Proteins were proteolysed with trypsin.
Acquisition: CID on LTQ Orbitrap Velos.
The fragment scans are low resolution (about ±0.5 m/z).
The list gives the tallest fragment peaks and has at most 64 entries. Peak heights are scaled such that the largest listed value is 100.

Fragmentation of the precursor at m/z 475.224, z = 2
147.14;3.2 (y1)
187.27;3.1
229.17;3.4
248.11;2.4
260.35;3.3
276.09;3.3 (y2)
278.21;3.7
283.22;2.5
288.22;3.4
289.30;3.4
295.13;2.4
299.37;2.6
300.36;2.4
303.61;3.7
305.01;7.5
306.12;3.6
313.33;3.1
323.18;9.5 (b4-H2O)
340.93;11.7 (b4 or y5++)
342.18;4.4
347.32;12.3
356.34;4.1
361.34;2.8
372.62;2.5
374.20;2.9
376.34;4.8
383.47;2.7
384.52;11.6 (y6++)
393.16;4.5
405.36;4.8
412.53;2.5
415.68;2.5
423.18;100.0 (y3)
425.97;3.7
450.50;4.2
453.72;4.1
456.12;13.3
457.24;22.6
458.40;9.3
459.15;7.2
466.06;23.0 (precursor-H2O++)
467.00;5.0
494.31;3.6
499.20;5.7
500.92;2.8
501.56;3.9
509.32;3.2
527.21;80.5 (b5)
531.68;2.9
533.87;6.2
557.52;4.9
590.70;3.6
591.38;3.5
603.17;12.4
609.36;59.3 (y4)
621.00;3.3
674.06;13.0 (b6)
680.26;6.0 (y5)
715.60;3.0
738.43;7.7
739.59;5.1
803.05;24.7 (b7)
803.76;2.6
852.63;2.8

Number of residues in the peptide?
A total of 8 residues.

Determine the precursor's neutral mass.
948.433 Da, i.e. (m/z − 1.00728) × 2.

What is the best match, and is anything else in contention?
  (pyro)-QASAWFEK 0.99

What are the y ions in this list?
y1, y2, y3, y4, y5 and y6.